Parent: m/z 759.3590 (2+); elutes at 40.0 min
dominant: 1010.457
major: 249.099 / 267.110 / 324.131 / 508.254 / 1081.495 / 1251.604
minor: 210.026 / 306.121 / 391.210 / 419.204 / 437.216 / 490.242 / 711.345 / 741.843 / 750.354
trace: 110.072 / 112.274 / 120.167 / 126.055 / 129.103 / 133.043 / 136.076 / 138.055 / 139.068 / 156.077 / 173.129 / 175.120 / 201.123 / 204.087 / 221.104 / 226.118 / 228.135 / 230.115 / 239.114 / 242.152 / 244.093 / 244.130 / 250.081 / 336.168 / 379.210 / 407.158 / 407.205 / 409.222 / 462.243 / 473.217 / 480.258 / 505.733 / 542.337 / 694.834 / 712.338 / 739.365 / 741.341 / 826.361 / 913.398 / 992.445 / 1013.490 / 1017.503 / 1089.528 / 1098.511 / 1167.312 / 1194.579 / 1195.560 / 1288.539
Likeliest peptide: EHGLAPSDSYSQAR
Estimated confidence: high
Next best: none in contention
Modifications: none
Chemical formula: C63H96N20O24
Monoisotopic mass: 1516.6906 Da
Precursor error: +8.4 ppm
Cleavages seen: 8 of 13
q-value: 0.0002
Species: Nematostella vectensis
Stretches of unproven order: S7-D8, S9-A13
Ions assigned:
110.072: imm. H
136.076: imm. Y
175.120: y1
239.114: a2
242.152: internal-GLA
249.099: b2-H2O
267.110: b2
306.121: b3-H2O
324.131: b3
379.210: internal-HGLA
409.222: a4
419.204: b4-H2O
437.216: b4
480.258: a5
490.242: b5-H2O
505.733: y9++
508.254: b5
694.834: y13++
711.345: y6
750.354: p-H2O++
913.398: y8
992.445: y9-H2O
1010.457: y9
1081.495: y10
1194.579: y11
1251.604: y12

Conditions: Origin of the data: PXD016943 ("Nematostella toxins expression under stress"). The sample comes from Nematostella vectensis. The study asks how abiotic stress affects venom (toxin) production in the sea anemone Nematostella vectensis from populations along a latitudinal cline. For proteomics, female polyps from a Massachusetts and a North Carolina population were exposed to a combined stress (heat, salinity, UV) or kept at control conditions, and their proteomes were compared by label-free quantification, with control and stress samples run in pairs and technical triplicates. Digestion: trypsin. Data were collected with HCD fragmentation on Q Exactive.